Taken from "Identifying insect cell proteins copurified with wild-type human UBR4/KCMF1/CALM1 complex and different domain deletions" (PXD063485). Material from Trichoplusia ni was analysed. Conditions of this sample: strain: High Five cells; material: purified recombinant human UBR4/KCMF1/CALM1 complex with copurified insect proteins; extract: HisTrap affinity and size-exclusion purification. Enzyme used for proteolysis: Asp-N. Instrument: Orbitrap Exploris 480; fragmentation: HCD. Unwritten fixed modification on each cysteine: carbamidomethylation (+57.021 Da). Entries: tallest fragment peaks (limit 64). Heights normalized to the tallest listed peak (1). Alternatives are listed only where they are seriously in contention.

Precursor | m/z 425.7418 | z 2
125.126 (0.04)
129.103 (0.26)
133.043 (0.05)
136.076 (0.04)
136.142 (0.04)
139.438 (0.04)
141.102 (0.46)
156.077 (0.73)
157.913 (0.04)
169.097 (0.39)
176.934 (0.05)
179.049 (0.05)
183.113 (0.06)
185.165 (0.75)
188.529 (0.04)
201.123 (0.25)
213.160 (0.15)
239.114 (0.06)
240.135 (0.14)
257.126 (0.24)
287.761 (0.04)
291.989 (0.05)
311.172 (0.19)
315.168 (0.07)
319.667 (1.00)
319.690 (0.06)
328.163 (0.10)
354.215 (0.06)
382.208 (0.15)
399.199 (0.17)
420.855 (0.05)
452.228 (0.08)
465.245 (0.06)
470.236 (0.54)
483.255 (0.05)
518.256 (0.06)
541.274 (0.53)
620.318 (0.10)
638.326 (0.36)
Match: LVPAAAATH 0.99
Modified residues: none; Molecular formula: C38H63N11O11; Calculated mass: 849.4709 Da; Precursor mass error: -2.1 ppm; Termini: one end was not made by the enzyme; Residues the ladder does not order: L1-V2
Assignments:
mz,ion
156.077,y1
257.126,y2
328.163,y3
399.199,y4
470.236,y5
541.274,y6
638.326,y7
319.667,y7²⁺
213.160,b2
239.114,y2-H2O
452.228,y5-H2O
620.318,y7-H2O
185.165,a2
141.102,internal PA-CO
169.097,internal PA
240.135,internal PAA
311.172,internal PAAA
315.168,internal AAAT
382.208,internal PAAAA
483.255,internal PAAAAT